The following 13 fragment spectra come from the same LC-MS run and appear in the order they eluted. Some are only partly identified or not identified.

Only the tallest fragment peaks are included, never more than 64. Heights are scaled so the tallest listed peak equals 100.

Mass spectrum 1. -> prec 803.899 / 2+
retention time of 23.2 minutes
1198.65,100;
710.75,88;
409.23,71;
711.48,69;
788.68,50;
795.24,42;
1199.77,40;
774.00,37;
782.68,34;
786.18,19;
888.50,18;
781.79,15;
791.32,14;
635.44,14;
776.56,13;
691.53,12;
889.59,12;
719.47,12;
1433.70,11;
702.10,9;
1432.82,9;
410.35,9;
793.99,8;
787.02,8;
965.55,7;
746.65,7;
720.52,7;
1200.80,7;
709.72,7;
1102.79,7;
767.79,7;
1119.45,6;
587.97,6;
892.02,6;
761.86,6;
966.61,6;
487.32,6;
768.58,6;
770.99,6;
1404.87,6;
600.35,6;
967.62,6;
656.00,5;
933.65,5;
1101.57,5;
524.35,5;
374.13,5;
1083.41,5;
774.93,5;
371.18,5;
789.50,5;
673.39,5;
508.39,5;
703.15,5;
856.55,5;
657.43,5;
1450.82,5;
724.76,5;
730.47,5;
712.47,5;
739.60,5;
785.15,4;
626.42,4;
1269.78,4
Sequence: LAAAIQEHVQDAYR and a sodium ion in place of a proton (+21.982 Da), position not fixed by the fragments
Reliability: high, 90%
Protein: 30S Ribosomal protein S17, putative (Tb09.211.2580, Q38DP8); Precursor neutral mass: 1605.783 Da
Identified fragments:
409.23,y3
410.35,y3 isotope
524.35,y4
635.44,b12++ or y5-NH3
691.53,a7
719.47,b7
795.24,prec-H2O++
856.55,b8
888.50,y7
889.59,y7 isotope
1198.65,b11
1199.77,b11 isotope
1269.78,b12
1432.82,b13

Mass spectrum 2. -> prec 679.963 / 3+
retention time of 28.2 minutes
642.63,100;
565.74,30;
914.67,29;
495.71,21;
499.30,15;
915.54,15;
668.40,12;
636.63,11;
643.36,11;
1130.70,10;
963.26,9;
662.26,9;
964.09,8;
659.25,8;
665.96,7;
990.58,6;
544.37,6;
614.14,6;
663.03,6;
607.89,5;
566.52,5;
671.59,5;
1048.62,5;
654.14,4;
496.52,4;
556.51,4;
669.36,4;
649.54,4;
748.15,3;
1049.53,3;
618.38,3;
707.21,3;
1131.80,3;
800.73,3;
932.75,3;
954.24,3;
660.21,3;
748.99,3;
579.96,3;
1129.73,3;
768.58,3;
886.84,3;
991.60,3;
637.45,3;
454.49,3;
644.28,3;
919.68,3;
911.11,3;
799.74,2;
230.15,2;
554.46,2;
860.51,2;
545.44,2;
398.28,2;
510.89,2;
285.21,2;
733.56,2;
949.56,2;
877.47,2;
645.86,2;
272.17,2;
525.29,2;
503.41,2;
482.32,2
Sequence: LPGGDSVDGEVPC(+57.02)DDQTVR + a sodium ion in place of a proton (+21.982 Da) (site open)
Reliability: high, 90%
Protein: CCHC-type domain-containing protein (28H13.350, Q586W3); Precursor neutral mass: 2036.867 Da
Identified fragments:
495.71,y8++
499.30,a6
503.41,y4
618.38,y5
914.67,y17++
949.56,b10
963.26,y18++
1048.62,b11
1049.53,b11 isotope

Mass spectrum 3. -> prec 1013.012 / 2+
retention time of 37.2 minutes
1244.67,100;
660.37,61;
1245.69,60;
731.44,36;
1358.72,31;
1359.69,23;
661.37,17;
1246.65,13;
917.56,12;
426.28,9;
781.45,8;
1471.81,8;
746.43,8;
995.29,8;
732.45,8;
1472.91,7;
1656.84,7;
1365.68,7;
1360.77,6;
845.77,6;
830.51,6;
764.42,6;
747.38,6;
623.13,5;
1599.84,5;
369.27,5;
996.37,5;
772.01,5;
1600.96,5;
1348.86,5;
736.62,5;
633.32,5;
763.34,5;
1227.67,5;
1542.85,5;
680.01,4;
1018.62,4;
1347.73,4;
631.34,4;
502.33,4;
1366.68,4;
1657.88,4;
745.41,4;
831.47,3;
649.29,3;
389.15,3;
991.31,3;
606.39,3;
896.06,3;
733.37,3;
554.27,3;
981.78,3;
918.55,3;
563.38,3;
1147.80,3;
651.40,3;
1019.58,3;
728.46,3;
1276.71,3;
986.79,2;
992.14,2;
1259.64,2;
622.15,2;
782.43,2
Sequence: FSTFALNPETSVAPHGPPR
Reliability: very high, 99%
Bond coverage: 13 of 18; Protein: 39S ribosomal protein L28, mitochondrial (Tb06.4F7.280, Q586A2); Precursor neutral mass: 2024.009 Da; Termini: one end was not made by the enzyme
Identified fragments:
369.27,y3
426.28,y4
554.27,b5
563.38,y5
649.29,b6-H2O
660.37,y6
661.37,y6 isotope
680.01,y13++
731.44,y7
732.45,y7 isotope
736.62,y14++
763.34,b7-H2O
764.42,b7-NH3
772.01,y15++
781.45,b7
782.43,b7 isotope
830.51,y8
831.47,y8 isotope
896.06,y17++
917.56,y9
918.55,y9 isotope
1018.62,y10
1019.58,y10 isotope
1227.67,y12-NH3
1244.67,y12
1245.69,y12 isotope
1276.71,b12-H2O
1347.73,b13-H2O
1358.72,y13
1359.69,y13 isotope
1365.68,b13
1366.68,b13 isotope
1471.81,y14
1472.91,y14 isotope
1542.85,y15
1599.84,b15
1600.96,b15 isotope
1656.84,b16
1657.88,b16 isotope

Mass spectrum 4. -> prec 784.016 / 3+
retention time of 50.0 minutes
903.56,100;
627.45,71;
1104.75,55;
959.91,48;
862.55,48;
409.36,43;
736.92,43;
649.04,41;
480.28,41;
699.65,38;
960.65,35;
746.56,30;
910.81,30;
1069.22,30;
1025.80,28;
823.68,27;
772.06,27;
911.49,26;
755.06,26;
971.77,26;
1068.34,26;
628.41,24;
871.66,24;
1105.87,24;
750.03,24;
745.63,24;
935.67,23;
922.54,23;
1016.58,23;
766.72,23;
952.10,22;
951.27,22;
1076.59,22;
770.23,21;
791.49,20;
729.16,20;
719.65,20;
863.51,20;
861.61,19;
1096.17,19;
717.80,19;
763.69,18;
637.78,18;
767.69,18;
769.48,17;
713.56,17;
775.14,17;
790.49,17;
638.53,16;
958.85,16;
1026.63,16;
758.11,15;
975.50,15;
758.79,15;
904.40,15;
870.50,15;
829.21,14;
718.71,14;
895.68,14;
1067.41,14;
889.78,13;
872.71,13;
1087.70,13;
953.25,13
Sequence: AAASMLC(+57.02)FTTPDSNAYFAPHR and a sodium ion in place of a proton (+21.982 Da), position not fixed by the fragments
Reliability: high, 90%
Protein: Uncharacterized protein (Tb03.27F10.650, Q57WW5); Precursor neutral mass: 2349.026 Da
Identified fragments:
409.36,y3
480.28,y4
627.45,y5
628.41,y5 isotope
649.04,y11++
699.65,y12++
745.63,b14++
750.03,y13++
790.49,y6
823.68,y14++
861.61,y7
862.55,b16++
903.56,y15++
959.91,y16++
971.77,b18++
975.50,y8
1025.80,y17++
1069.22,y18++
1104.75,y19++

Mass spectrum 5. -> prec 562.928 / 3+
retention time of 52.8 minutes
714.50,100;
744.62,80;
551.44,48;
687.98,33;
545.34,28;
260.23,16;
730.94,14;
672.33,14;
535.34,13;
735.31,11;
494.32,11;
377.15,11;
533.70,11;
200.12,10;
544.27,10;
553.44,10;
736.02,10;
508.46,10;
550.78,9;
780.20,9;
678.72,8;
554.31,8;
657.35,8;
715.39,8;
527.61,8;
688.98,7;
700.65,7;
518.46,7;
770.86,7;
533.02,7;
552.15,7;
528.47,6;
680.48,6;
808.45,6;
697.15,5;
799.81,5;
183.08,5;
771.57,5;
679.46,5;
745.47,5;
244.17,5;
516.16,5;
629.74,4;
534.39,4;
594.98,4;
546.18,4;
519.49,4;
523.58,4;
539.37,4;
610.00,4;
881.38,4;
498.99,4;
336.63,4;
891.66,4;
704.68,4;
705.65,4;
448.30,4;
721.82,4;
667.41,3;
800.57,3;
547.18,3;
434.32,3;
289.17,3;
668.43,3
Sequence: AQLGEEYWPSVELK with a calcium ion in place of two protons (+37.947 Da); the site is not settled
Reliability: high, 90%
Protein: Uncharacterized protein (Tb11.47.0024, Q387C7); Precursor neutral mass: 1685.762 Da
Identified fragments:
183.08,b2-NH3
200.12,b2
260.23,y2
508.46,b8++
594.98,y9++
672.33,y6
687.98,y11++
714.50,b12++
735.31,y12-H2O++
744.62,y12++
808.45,y13++

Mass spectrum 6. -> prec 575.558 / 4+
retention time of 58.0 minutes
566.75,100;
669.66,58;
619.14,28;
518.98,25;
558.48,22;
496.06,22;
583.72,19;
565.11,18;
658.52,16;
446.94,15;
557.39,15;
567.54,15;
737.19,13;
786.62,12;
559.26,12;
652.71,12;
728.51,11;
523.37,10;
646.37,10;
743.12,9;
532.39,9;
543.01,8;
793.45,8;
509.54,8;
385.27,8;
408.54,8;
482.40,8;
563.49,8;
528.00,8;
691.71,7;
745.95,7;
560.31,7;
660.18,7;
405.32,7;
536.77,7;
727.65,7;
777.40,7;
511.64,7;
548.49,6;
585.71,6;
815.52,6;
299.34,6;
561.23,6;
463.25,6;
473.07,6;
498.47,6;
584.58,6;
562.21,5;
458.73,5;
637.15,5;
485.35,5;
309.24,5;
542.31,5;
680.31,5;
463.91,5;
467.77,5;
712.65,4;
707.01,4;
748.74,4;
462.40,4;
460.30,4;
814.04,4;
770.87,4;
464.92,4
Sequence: DRILN(+0.98)DSFTAENLLITHGLR
Reliability: moderate, 80%
Close rivals: DRILNDSFTAEN(+0.98)LLITHGLR (very low, 5%)
Too few site-determining ions to place the modification firmly.
Protein: Uncharacterized protein (30M24.380, Q586P5); Precursor neutral mass: 2298.203 Da
Identified fragments under the best match:
385.27,b3
446.94,y12+++
482.40,y4
496.06,y13+++
498.47,b4
518.98,y9++ or y14-H2O+++
532.39,b9++
583.72,y10++
619.14,y11++
652.71,b17+++
669.66,y12++
728.51,b6
737.19,b13-H2O++
743.12,y13++
786.62,y14++
815.52,b7

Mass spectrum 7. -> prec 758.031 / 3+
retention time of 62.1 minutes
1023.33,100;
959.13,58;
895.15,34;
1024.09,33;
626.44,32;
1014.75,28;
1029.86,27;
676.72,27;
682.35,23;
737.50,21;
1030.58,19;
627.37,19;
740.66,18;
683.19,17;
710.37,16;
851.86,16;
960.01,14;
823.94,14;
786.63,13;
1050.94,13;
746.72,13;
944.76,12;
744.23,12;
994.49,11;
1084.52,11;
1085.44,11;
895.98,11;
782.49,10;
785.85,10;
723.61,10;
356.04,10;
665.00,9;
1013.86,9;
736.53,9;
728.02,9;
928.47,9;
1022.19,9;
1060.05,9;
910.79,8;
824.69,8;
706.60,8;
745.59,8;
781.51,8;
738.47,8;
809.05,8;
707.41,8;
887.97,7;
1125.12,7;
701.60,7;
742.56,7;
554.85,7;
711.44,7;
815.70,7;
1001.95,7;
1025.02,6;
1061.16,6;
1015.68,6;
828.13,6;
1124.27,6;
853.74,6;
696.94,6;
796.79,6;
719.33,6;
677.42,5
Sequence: unassigned
Precursor neutral mass: 2271.071 Da

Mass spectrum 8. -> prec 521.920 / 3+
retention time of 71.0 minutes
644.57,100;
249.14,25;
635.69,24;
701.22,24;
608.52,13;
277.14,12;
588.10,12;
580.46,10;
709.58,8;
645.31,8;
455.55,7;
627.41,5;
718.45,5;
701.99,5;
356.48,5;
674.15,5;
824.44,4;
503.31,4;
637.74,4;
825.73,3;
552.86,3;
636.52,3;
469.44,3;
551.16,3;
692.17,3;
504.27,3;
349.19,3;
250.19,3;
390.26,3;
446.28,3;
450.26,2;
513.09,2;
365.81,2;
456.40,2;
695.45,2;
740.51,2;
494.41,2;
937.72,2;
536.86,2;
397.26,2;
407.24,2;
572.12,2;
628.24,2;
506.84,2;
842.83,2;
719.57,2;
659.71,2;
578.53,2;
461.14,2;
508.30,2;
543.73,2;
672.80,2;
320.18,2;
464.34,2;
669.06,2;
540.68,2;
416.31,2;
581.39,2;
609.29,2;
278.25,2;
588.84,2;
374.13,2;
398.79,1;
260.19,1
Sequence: YLLAPDLLYDMAK and a calcium ion in place of two protons (+37.947 Da), position not fixed by the fragments
Reliability: high, 90%
Protein: Uncharacterized protein (Tb07.5F10.330, Q57UQ0); Precursor neutral mass: 1562.738 Da
Identified fragments:
249.14,a2
277.14,b2
349.19,y3
390.26,b3
446.28,y4-H2O
469.44,b8++
588.10,y10++
608.52,b10++
627.41,y5
628.24,y5 isotope
635.69,y11-H2O++ or y11-NH3++
644.57,y11++
701.22,y12++
709.58,b12++
740.51,y6
824.44,b7

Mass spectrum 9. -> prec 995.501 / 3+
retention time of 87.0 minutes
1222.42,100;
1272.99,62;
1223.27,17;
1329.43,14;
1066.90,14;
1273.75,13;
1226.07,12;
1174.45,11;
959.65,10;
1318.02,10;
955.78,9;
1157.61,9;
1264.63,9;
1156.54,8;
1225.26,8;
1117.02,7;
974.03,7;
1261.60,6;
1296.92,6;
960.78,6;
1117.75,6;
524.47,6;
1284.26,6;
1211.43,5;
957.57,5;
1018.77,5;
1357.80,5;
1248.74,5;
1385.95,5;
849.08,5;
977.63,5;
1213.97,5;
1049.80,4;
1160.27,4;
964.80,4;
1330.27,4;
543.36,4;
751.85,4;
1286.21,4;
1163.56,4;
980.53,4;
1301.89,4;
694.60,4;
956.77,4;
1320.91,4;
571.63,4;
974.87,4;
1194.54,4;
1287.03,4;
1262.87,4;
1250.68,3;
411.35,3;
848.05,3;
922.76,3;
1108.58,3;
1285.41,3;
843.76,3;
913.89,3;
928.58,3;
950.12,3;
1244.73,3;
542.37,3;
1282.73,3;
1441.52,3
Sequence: LTLITPTITLPETYMENGASNMWLPR with a sodium ion in place of a proton (+21.982 Da) (unlocalised)
Reliability: very low, 30%
Precursor neutral mass: 2983.481 Da
Identified fragments:
542.37,b5
959.65,y16++
977.63,b17++
1066.90,y18++
1222.42,y21++
1272.99,y22++
1329.43,y23++
1385.95,y24++

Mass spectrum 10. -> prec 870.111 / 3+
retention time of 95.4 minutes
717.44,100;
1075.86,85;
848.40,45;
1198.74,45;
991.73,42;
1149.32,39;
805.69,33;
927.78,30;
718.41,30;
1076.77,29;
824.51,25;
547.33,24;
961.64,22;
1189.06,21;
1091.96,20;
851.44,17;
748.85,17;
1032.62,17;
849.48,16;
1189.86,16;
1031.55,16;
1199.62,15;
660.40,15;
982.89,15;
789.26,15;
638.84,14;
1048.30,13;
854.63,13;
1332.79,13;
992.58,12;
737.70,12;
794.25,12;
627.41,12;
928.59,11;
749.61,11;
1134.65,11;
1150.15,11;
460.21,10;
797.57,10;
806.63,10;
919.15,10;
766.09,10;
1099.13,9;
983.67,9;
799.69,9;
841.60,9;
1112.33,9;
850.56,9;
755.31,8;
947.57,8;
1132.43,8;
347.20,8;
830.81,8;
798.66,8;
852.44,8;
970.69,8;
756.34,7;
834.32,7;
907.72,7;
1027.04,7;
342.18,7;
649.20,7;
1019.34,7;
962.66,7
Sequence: VLVDSLQEDLPTPFALMGISLDGR with a sodium ion in place of a proton (+21.982 Da) (unlocalised)
Reliability: high, 90%
Protein: Uncharacterized protein (Tb11.02.0600, Q386K1); Precursor neutral mass: 2607.311 Da
Identified fragments:
347.20,y3
460.21,y4
547.33,y5
627.41,b6
638.84,y12++
660.40,y6
717.44,y7
718.41,y7 isotope
789.26,b14++
824.51,b15++
848.40,y8
849.48,y8 isotope
927.78,y17++
961.64,y9
962.66,y9 isotope
991.73,y18++
1031.55,b19++
1032.62,y10
1048.30,y19++
1134.65,b10
1149.32,y21++
1189.06,b22++
1198.74,y22++
1332.79,b12

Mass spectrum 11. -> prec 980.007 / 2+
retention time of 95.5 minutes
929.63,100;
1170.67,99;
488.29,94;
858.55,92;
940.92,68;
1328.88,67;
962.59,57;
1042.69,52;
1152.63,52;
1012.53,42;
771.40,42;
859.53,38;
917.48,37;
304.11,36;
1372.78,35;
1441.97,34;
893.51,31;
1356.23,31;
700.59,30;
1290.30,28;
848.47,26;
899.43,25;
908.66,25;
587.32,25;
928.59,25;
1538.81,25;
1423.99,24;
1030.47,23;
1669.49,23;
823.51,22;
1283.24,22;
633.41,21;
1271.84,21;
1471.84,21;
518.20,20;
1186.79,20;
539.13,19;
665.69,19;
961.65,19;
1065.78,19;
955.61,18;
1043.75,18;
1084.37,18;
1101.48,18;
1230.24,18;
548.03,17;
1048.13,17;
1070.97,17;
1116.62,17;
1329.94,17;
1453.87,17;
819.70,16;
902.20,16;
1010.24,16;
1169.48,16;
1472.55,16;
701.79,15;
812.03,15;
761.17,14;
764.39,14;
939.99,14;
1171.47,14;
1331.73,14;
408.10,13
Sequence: N(+0.98)ADTDLGTQLASALVALER
Reliability: high, 95%
Bond coverage: 11 of 18; Protein: NUP-1 protein, putative (28H13.465, Q586V1); Precursor neutral mass: 1957.999 Da
Identified fragments:
304.11,y2
488.29,y4
518.20,b5
587.32,y5
700.59,y6
771.40,y7 or b8-H2O
858.55,y8
859.53,y8 isotope
899.43,b9-H2O
917.48,b9
929.63,y9
1012.53,b10-H2O
1030.47,b10
1042.69,y10
1043.75,y10 isotope
1101.48,b11
1170.67,y11
1171.47,y11 isotope
1271.84,y12
1328.88,y13
1329.94,y13 isotope
1372.78,b14
1423.99,y14-H2O
1441.97,y14
1453.87,b15-H2O
1471.84,b15

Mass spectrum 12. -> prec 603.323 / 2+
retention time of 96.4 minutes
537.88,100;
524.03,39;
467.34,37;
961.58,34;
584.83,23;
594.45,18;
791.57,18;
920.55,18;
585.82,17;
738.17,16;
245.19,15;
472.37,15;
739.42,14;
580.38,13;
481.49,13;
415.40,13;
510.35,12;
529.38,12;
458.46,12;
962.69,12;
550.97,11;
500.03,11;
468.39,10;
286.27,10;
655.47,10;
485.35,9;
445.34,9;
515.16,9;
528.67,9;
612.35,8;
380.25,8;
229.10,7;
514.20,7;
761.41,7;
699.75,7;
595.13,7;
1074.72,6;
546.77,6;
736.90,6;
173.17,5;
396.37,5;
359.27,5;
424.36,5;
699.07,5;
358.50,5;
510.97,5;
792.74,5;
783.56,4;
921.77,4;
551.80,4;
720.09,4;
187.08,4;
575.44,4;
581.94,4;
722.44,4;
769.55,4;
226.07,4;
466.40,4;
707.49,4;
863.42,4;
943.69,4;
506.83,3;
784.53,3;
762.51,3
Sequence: DAVENPLSLLL with a sodium ion in place of a proton (+21.982 Da); the site is not settled
Reliability: high, 90%
Protein: Dihydrolipoamide acetyltransferase component of pyruvate dehydrogenase complex (Tb10.6k15.3080, Q38AK7); Precursor neutral mass: 1204.631 Da
Identified fragments:
187.08,b2
245.19,y2
286.27,b3
358.50,y3
445.34,y4
594.45,prec-H2O++
655.47,y6
761.41,b7
762.51,b7 isotope
769.55,y7
920.55,y8
961.58,b9
962.69,b9 isotope
1074.72,b10

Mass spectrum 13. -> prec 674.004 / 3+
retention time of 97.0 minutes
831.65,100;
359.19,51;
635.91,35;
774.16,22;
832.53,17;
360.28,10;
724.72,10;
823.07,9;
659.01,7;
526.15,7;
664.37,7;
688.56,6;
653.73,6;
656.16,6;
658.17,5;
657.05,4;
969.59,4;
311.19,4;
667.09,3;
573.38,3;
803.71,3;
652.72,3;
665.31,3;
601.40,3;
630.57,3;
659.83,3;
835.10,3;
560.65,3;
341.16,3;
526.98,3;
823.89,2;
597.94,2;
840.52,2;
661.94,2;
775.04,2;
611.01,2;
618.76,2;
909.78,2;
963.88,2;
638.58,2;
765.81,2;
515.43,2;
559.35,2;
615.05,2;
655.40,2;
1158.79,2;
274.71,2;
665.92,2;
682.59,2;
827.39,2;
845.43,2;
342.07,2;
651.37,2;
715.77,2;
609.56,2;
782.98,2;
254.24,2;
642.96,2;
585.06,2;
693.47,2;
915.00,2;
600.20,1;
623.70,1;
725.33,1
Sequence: no confident match
Precursor neutral mass: 2018.990 Da

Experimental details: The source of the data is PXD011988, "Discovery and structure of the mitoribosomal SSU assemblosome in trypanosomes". Biological source: Trypanosoma brucei brucei TREU927. Affinity-purified small subunit assembly intermediate of the Trypanosoma brucei mitochondrial ribosome was analysed by LC-MS/MS to inventory mitoribosomal proteins and maturation factors. The inventory supported a cryo-EM structure. No comparison groups are designed. Reduction (TCEP), alkylation (iodoacetamide), Lys-C and trypsin digestion, Sep-Pak tC18 cleanup; LC-MS/MS on LTQ Orbitrap Elite, 120,000 resolution MS1, ion trap fragmentation. Recorded for this sample: strain: TREU927; material: affinity-purified mitoribosomal small subunit assembly intermediate. Protease used: trypsin. Which instrument? LTQ Orbitrap Elite. Expect fragment mass errors of up to 0.5 m/z.